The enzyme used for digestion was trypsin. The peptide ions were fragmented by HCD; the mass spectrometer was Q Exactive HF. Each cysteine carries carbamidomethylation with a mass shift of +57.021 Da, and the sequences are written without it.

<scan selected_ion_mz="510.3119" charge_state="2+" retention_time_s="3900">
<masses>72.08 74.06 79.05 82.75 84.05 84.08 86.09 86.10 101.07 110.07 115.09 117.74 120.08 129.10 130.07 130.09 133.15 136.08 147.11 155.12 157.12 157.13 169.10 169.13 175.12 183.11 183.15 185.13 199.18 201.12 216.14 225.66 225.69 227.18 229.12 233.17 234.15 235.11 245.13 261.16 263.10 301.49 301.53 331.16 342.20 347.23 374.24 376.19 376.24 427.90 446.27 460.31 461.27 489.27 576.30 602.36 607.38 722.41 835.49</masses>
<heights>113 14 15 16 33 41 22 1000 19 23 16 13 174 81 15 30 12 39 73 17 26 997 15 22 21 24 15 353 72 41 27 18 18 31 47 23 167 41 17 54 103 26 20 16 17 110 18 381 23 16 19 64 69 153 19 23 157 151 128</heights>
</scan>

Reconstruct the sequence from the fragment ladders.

With a charge of 2+, the precursor at m/z 510.3119 amounts to 1018.609 Da as a neutral molecule.

y fragments, read from the C-terminus, starting with one water and one proton (19.018):
y1 147.11: +128.09 = K
y2 234.15: +87.04 = S
y3 347.23: +113.08 = L/I
y4 460.31: +113.08 = L/I
y5 607.38: +147.07 = F
y6 722.41: +115.03 = D
y7 835.49: +113.08 = L/I
MH+ minus the last y ion: 184.13 = tentatively A + L/I, order unknown

That gives {184.13}LDFLLSK; these steps do not settle the rest. L stands for leucine or isoleucine, which have the same mass.

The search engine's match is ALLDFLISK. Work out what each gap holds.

Gap 184.13 -> AL (184.121)
Total: 1018.606 Da calculated, 1018.609 Da from the precursor.

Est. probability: 99%
Ion assignments:
- 86.10: immonium L/I
- 157.13: a2
- 376.19: internal LDF
- 185.13: b2
- 120.08: immonium F
- 234.15: y2
- 607.38: y5
- 489.27: internal LLDF
- 722.41: y6
- 835.49: y7
- 347.23: y3
- 263.10: internal DF
- 129.10: y1-H2O
- 147.11: y1
- 199.18: internal LL-CO
- 460.31: y4
- 261.16: internal FL
- 229.12: internal LD
- 84.08: immonium K-NH3
- 235.11: internal DF-CO
- 201.12: internal IS
- 227.18: internal LL
- 130.09: y1-NH3
- 216.14: y2-H2O
- 183.11: internal IS-H2O
- 233.17: internal FL-CO
- 374.24: internal FLI
- 342.20: internal LLD